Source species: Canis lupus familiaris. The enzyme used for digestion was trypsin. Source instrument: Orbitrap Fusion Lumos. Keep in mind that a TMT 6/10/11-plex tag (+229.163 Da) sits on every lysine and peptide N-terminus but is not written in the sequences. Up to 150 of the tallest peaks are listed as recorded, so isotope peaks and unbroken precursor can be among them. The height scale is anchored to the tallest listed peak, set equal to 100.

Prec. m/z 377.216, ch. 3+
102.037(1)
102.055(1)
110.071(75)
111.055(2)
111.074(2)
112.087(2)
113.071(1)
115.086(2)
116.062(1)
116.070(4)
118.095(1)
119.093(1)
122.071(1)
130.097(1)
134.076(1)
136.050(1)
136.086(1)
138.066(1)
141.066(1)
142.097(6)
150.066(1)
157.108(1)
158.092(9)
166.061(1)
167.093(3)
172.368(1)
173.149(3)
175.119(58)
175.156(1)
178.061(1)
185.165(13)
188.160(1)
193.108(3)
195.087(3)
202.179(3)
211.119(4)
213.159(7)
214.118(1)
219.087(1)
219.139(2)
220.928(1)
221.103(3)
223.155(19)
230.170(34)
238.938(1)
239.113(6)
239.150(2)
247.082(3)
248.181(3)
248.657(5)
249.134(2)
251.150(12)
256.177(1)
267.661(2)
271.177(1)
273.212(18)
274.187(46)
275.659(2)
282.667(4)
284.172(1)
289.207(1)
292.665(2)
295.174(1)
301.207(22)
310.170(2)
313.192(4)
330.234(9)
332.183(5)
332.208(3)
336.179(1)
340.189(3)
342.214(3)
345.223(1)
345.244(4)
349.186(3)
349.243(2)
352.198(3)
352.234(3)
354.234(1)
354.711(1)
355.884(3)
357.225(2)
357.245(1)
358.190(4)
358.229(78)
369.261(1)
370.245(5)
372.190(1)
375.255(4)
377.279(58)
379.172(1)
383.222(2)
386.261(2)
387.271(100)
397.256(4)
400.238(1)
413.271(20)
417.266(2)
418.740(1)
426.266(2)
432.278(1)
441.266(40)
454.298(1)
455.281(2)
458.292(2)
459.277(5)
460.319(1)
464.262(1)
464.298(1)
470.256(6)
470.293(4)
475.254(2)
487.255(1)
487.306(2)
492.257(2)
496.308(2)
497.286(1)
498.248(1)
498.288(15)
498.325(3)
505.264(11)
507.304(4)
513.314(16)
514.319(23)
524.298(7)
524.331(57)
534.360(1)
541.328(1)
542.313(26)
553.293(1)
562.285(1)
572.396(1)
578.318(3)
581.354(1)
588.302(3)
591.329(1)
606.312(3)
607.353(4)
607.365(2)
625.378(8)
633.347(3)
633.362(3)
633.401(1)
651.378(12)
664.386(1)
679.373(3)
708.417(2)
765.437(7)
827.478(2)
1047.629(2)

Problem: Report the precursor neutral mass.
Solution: It is 1128.626 Da, since (m/z − 1.00728) × 3 gives that value.

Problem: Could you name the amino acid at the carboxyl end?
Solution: It is arginine (R).

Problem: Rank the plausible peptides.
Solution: AGM[Oxidation]THIVR
Assignment confidence: firm

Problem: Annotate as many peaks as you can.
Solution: 110.071 is immonium H; 111.074 is immonium H isotope; 112.087 is immonium R-NH3; 157.108 is y1-H2O; 158.092 is y1-NH3; 175.119 is y1; 185.165 is IV-CO internal; 211.119 is TH-CO internal; 213.159 is IV internal; 221.103 is TH-H2O internal; 223.155 is HI-CO internal; 230.170 is intact tag; 239.113 is TH internal; 251.150 is HI internal; 256.177 is y2-H2O; 273.212 is a1; 274.187 is y2; 301.207 is b1; 313.192 is y5++; 330.234 is a2; 352.198 is THI internal; 355.884 is parent-CH4SO+++; 358.229 is b2; 369.261 is y3-H2O; 370.245 is y3-NH3; 372.190 is b5++; 387.271 is y3; 441.266 is b3-CH4SO; 487.255 is b3-H2O; 505.264 is b3; 507.304 is y4-NH3; 524.331 is y4; 542.313 is b4-CH4SO; 578.318 is a4; 588.302 is b4-H2O; 606.312 is b4; 607.365 is y5-H2O; 625.378 is y5; 679.373 is b5-CH4SO; 708.417 is y6-CH4SO; 765.437 is y7-CH4SO

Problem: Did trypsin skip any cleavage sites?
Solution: Zero missed sites.

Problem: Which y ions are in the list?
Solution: y1, y2, y3, y4 and y5.